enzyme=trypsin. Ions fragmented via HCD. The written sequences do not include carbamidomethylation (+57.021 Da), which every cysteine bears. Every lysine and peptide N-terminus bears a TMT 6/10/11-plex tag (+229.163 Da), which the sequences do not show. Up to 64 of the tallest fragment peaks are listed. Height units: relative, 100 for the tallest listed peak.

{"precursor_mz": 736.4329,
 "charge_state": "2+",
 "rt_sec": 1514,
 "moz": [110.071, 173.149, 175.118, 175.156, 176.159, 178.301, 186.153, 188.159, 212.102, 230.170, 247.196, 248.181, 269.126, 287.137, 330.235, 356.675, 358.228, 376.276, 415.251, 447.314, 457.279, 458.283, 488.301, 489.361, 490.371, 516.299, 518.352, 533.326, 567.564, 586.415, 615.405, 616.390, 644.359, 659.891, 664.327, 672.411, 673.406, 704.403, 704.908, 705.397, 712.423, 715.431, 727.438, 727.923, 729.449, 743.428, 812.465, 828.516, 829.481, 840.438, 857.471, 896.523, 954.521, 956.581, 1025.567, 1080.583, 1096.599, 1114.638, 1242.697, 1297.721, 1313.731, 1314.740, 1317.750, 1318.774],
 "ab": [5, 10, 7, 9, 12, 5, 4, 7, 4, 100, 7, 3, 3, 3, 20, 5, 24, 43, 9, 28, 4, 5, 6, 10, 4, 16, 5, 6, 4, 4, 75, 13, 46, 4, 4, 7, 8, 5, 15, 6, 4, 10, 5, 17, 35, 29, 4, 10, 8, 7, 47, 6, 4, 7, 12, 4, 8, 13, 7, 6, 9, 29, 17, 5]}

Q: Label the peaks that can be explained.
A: [(212.102, "int NP"), (230.170, "cleaved tag"), (269.126, "int GTQ-18"), (287.137, "int GTQ"), (330.235, "a1"), (358.228, "b1"), (376.276, "y1"), (415.251, "b2"), (447.314, "y2"), (488.301, "a3"), (516.299, "b3"), (518.352, "y3"), (615.405, "y4"), (644.359, "b4"), (712.423, "y5-17"), (715.431, "a5"), (727.438, "prec-18(2+)"), (727.923, "prec-17(2+)"), (729.449, "y5"), (743.428, "b5"), (828.516, "y6"), (829.481, "a6"), (840.438, "b6-17"), (857.471, "b6"), (954.521, "b7"), (956.581, "y7"), (1025.567, "b8"), (1096.599, "b9"), (1114.638, "y9")]

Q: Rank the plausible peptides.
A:
1) QGTQVNPAAK, probability 99%

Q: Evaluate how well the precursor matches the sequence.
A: The computed m/z is 736.4353; the error is therefore -3.2 ppm.

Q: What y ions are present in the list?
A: y1, y2, y3, y4, y5, y6, y7 and y9.